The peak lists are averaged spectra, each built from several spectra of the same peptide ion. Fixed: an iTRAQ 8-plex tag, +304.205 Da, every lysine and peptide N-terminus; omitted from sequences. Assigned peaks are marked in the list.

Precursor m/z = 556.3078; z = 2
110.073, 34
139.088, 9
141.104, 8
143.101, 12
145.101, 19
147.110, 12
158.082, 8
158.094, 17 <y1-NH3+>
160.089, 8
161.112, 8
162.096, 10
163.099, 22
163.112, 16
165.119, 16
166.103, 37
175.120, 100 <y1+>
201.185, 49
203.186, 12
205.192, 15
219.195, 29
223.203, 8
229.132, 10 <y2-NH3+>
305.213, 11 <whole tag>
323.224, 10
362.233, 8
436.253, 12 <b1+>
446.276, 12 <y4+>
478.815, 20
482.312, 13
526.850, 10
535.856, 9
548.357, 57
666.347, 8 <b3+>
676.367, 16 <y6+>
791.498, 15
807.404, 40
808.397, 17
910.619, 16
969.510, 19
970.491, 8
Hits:
1. MTETVAR | 0.98
Modifications: only the fixed ones
Matched intensity: 24%
Source protein: Phosphate acetyltransferase (pta, P0A9M8)
Protein positions: 481-487
Order not shown by the fragments: T2-E3, T4-A6

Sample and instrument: Organism of origin: Escherichia coli. MS/MS fragmentation: HCD.